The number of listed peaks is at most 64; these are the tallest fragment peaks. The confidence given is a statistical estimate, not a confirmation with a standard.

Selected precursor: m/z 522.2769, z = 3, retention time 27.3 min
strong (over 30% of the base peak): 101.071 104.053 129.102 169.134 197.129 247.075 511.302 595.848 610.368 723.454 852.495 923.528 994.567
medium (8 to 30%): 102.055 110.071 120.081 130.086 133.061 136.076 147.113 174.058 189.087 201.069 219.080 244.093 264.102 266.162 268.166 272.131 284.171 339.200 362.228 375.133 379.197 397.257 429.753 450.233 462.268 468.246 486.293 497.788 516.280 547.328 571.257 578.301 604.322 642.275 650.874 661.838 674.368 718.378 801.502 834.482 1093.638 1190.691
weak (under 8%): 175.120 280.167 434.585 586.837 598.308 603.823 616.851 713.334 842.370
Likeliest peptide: MDQPVAAEIVNLHK
Probability correct: 0.99
Molecular formula: C68H113N19O21S
Monoisotopic mass: 1563.8079 Da
Mass error: +0.6 ppm
Explained intensity: 79%
Cleavages seen: 12 of 13
Protein match: ABC transporter related (Amuc_1760, B2UMM2)
Precursor neutral mass: 1563.809 Da
Order taken from the database: M1-D2
Peaks accounted for: 101.071 = Q immonium | 102.055 = E immonium | 104.053 = M immonium | 110.071 = H immonium | 129.102 = y1-H2O | 130.086 = y1-NH3 | 147.113 = y1 | 169.134 = internal PV-CO | 197.129 = internal PV | 219.080 = a2 | 244.093 = internal DQ | 247.075 = b2 | 266.162 = y2-H2O | 268.166 = internal PVA | 284.171 = y2 | 339.200 = internal PVAA | 362.228 = y6++ | 375.133 = b3 | 397.257 = y3 | 462.268 = y8++ | 468.246 = internal PVAAE | 497.788 = y9++ | 511.302 = y4 | 516.280 = precursor-H2O+++ | 547.328 = y10++ | 571.257 = b5 | 586.837 = y11-H2O++ | 595.848 = y11++ | 610.368 = y5 | 650.874 = y12-H2O++ | 713.334 = b7 | 723.454 = y6 | 834.482 = y7-H2O | 842.370 = b8 | 852.495 = y7 | 923.528 = y8 | 994.567 = y9 | 1093.638 = y10 | 1190.691 = y11

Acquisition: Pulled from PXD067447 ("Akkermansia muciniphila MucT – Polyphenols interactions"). Origin (species): Akkermansia muciniphila ATCC BAA-835. The sample: strain: MucT (ATCC BAA-835); material: cells; medium: basal medium; treatment: vehicle control; time: 12 h. Digestion protease: trypsin. Instrument: Orbitrap Exploris 480 (fragmentation by HCD).